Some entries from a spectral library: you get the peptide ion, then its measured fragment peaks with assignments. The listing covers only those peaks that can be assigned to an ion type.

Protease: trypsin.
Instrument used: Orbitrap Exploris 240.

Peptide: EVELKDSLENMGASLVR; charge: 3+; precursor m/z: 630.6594
175.119 , 23 y1
201.123 , 39 a2
211.108 , 8 b2-H2O
229.118 , 7 b2
242.187 , 4 LK internal
274.188 , 5 y2
340.150 , 8 b3-H2O
358.162 , 8 b3
387.272 , 9 y3
453.236 , 4 b4-H2O
474.304 , 22 y4
486.259 , 4 ELKD internal
545.340 , 22 y5
602.362 , 100 y6
696.358 , 6 b6-H2O
733.401 , 21 y7
783.392 , 8 b7-H2O
830.416 , 5 y8-NH3
847.446 , 26 y8
958.482 , 6 y9-H2O
976.490 , 9 y9
1139.554 , 6 b10-H2O
1157.574 , 5 b10
1291.633 , 6 y12
P(correct): 0.99